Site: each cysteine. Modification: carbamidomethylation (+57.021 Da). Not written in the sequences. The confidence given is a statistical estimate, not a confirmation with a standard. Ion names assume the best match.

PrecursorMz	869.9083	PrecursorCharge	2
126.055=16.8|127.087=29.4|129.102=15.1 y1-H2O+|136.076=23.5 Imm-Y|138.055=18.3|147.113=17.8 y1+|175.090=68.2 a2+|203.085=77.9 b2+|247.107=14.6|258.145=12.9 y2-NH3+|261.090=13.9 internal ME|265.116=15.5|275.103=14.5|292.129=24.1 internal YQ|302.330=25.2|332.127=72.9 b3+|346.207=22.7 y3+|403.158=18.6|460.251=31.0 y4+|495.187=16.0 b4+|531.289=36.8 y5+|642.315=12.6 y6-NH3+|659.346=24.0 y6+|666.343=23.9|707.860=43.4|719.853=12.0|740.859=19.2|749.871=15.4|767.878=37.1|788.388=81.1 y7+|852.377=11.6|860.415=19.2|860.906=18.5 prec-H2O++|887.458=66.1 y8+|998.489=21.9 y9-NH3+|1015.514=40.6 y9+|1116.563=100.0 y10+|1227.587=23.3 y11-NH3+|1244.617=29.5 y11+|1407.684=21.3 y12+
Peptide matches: {"AMEYQTQVEQANAQK": "very strong"}
Mods: none
Monoisotopic mass: 1737.7992 Da
Mass error: +1.6 ppm
Intensity explained: 72%
Cleavages seen: 12 of 14
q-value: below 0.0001
Order not shown by the fragments: A1-M2, A13-Q14

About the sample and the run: The origin of the sample is Giardia duodenalis assemblage B. Conditions of this sample: strain: WBC6; material: trophozoites; genotype: wild type (untransfected); medium: modified TYI-S-33. The proteins had been digested by trypsin. Instrument: Q Exactive HF (fragmentation by HCD).